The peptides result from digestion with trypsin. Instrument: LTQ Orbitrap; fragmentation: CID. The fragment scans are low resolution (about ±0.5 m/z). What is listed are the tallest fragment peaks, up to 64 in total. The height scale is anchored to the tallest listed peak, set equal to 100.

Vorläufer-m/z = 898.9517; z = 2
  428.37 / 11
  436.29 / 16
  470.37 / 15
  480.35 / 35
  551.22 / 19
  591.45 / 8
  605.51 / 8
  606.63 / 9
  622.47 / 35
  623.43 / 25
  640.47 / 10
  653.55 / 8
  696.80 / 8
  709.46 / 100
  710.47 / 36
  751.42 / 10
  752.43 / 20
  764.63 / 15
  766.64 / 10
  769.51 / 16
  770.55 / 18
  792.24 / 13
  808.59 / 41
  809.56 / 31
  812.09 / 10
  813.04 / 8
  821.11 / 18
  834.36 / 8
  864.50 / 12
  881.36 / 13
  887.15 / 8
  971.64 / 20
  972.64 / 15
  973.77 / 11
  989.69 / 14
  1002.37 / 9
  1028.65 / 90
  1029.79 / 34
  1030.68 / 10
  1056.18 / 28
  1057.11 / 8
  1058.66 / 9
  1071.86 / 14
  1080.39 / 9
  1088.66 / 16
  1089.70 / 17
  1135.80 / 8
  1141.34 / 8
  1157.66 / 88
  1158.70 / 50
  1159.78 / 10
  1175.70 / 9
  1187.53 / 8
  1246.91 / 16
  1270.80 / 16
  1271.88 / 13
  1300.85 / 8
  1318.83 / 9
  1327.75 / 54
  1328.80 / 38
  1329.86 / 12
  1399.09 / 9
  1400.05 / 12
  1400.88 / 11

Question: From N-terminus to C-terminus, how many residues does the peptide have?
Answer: Peptide length = 18 residues.

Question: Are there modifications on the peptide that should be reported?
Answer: None.

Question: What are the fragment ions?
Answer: 470.37 (b5) | 480.35 (y4) | 622.47 (y6) | 640.47 (b7) | 709.46 (y7) | 710.47 (y7 iso1) | 751.42 (b8-H2O) | 752.43 (b8-NH3) | 769.51 (b8) | 808.59 (y8) | 821.11 (y16²⁺) | 971.64 (y9) | 972.64 (y9 iso1) | 989.69 (b10) | 1028.65 (y10) | 1029.79 (y10 iso1) | 1088.66 (b11) | 1157.66 (y11) | 1158.70 (y11 iso1) | 1175.70 (b12) | 1270.80 (y12) | 1271.88 (y12 iso1) | 1327.75 (y13) | 1328.80 (y13 iso1)

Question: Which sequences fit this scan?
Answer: GVNQAGIEGYVSAAGFTR
Est. probability: 0.99

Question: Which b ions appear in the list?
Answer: b5, b7, b8, b10, b11 and b12.

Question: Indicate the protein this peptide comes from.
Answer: Papain family cysteine protease subfamily protein (ACA1_159080, L8HA64), residues 322 to 339.

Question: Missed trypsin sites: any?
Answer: It has none.

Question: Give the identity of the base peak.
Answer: Identity of m/z 709.46: y7 - the last 7 residues (SAAGFTR), charge 1+.